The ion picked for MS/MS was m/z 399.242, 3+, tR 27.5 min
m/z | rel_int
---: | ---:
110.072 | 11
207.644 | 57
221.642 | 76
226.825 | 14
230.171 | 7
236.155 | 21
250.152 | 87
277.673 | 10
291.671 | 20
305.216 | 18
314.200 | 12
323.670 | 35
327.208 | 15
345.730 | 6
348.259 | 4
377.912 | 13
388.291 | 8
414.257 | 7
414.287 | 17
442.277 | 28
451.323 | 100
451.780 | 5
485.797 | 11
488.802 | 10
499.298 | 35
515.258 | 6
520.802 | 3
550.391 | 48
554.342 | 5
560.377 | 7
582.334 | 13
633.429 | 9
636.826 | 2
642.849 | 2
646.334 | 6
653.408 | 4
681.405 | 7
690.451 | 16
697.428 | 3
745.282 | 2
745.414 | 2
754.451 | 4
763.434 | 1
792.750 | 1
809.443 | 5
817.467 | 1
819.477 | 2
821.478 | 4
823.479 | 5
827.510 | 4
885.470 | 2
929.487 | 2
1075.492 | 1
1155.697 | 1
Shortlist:
1. (ac)-MVLLVM(ox)K(tmtpro)	0.60
2. (ac)-MVLLM(ox)VK(tmtpro)	0.15
Neutral mass: 1194.704 Da
Peak annotations for the first candidate: y1 (451.323), b4 (499.298), cleaved tag (305.216), parent-CH4SO+++ (377.912), y3-CH4SO (633.429), b6-CH4SO (681.405), y3 (697.428)

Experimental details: Protease for the digest: trypsin. Recorded on Orbitrap Fusion Lumos.